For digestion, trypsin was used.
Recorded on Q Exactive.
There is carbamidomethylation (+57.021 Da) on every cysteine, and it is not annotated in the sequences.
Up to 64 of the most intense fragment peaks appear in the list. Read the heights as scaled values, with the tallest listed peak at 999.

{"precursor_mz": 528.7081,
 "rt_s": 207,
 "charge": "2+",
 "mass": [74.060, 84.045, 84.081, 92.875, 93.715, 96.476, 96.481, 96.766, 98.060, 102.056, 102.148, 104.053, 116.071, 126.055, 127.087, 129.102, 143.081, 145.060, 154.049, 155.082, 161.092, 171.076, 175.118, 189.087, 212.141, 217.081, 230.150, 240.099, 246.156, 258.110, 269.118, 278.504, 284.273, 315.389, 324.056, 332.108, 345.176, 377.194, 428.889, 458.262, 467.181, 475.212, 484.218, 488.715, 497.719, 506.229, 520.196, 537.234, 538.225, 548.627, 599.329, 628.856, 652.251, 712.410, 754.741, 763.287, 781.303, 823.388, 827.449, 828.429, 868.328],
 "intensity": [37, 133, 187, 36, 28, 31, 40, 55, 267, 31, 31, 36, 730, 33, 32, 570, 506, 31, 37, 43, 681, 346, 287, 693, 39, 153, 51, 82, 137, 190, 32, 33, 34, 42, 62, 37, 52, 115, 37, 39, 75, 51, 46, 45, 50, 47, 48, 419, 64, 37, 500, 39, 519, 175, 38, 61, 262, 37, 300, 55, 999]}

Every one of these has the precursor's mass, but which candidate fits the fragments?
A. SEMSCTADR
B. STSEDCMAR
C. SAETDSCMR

Select B (STSEDCMAR). b and y ion matches: 2 for A, 10 for B and 1 for C.

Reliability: 0.99
Labelled peaks: 868.328 y7, 189.087 b2, 161.092 a2, 652.251 y5, 537.234 y4, 171.076 b2-H2O, 175.118 y1, 781.303 y6, 258.110 b3-H2O, 217.081 SE internal, 246.156 y2, 84.045 E-H2O immonium, 377.194 y3, 763.287 y6-H2O, 520.196 b5, 332.108 SED internal, 74.060 T immonium, 104.053 M immonium, 269.118 y4^2, 102.056 E immonium